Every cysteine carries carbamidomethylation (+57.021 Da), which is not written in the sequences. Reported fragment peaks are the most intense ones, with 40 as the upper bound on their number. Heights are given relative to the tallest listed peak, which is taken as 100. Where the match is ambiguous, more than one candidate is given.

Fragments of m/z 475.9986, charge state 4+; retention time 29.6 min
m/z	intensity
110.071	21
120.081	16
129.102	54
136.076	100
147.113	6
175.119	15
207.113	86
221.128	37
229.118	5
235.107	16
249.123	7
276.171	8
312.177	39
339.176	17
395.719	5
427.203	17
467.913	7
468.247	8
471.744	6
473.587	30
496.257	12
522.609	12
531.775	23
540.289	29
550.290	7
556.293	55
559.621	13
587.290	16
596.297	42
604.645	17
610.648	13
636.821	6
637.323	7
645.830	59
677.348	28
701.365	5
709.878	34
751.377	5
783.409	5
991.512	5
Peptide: AYTFKVEASNLHLDHR
Confidence: 0.99
Close rivals: none close
Matched intensity: 81%
Precursor neutral mass: 1899.965 Da
Ion assignments: 136.076 imm Y, 207.113 a2, 645.830 y11²⁺, 596.297 y10²⁺, 312.177 y2, 221.128 internal-TF-CO, 709.878 y12²⁺, 473.587 y12³⁺, 540.289 y4, 677.348 y5, 531.775 y9²⁺, 110.071 imm H, 339.176 y5²⁺, 427.203 y3, 120.081 imm F, 235.107 b2, 587.290 y10-H2O²⁺, 175.119 y1, 610.648 y15³⁺, 522.609 y13³⁺, 496.257 y8²⁺, 276.171 internal-FK, 637.323 y11-NH3²⁺, 249.123 internal-TF, 471.744 parent-NH3⁴⁺, 636.821 y11-H2O²⁺, 701.365 y12-NH3²⁺, 783.409 y13²⁺, 229.118 internal-VE, 395.719 y6²⁺, 991.512 y8

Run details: Sample details: run type: standard; material: synthetic tryptic peptide pool. Peptides were fragmented with HCD and the spectra were recorded on Orbitrap Fusion ETD. These are synthetic peptides, not a digest.